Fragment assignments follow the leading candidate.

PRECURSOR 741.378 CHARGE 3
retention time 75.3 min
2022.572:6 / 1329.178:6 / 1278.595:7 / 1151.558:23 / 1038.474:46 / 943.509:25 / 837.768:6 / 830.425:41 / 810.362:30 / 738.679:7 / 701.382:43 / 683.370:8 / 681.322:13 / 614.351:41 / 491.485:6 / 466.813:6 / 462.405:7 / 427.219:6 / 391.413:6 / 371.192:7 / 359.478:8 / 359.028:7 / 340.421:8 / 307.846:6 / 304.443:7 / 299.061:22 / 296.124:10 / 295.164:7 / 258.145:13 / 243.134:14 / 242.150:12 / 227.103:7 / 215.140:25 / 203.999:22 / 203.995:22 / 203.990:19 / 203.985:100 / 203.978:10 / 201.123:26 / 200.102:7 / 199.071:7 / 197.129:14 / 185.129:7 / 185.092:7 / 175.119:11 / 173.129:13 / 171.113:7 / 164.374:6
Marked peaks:
mz,ion
614.351,y(5)
701.382,y(6)
830.425,y(7)
943.509,y(8)
201.123,b(2)
681.322,b(6)
810.362,b(7)
1038.474,b(9)
1151.558,b(10)
258.145,y(2)-NH3
683.370,y(6)-H2O
173.129,a(2)
185.092,int SP
215.140,int EL-CO
227.103,int PE
242.150,int LQ
243.134,int EL
371.192,int ELQ
427.219,int LESP
Shortlist: {"LSDEVHEVELQLESPELQK": "99%"}
Explained intensity: 52%
Measured neutral mass: 2221.112 Da
Order not shown by the fragments: L1-S2, D3-H6, V8-E9, P15-K19

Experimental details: The protease used was trypsin. Measured on Q Exactive.